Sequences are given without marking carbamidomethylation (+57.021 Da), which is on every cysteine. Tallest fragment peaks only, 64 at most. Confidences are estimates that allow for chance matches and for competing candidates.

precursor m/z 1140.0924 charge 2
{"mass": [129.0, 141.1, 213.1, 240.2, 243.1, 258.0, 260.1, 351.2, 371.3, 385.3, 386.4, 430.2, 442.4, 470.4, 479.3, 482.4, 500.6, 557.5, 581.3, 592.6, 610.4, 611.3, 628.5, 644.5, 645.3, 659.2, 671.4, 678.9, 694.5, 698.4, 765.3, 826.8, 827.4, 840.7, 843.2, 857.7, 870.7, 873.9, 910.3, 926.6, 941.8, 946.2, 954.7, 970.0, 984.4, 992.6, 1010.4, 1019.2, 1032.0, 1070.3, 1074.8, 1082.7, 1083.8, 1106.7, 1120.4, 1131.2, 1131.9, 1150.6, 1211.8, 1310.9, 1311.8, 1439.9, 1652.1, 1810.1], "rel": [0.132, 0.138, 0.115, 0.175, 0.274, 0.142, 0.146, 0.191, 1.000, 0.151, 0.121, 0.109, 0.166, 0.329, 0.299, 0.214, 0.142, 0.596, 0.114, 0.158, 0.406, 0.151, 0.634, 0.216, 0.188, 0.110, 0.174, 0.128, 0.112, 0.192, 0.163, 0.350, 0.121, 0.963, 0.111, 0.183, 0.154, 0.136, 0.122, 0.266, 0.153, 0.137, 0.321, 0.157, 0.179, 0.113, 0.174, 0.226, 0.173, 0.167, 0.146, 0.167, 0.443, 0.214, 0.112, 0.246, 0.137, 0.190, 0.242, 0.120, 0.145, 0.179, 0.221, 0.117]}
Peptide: LEQVGTPDEVQENPVSPTVLK - firm, 99%
Modifications: none | Chemical formula: C99H163N25O36 | Calculated mass: 2278.1693 Da | Mass error: +0.4 ppm | Intensity explained: 50% | Cleavages seen: 12 of 20 | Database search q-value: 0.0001 | Neutral mass: 2278.170 Da | Stretches of unproven order: L1-E2, G5-T6, P7-D8, P14-V15, P17-K21
Assigned peaks: b3 = 371.3, a4 = 442.4, b4 = 470.4, y5 = 557.5, b6-H2O = 610.4, b6-H2O M+1 = 611.3, b6 = 628.5, y6 = 644.5, y15++ = 826.8, y8 = 840.7, y9 = 954.7, y19++ = 1019.2, y20-H2O++ = 1074.8, y10 = 1083.8, p-H2O++ = 1131.2, y11 = 1211.8, y12 = 1310.9, y13 = 1439.9, y15 = 1652.1, y17 = 1810.1

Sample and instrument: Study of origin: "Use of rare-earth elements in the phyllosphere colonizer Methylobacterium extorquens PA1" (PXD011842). organism=Methylorubrum extorquens PA1. Sample conditions: strain: PA1; material: bacterial cells. The proteins had been digested by trypsin. The fragmentation method was HCD, and the measurements were made on Orbitrap Fusion. Fragment masses are of low resolution, good to about 0.5 m/z.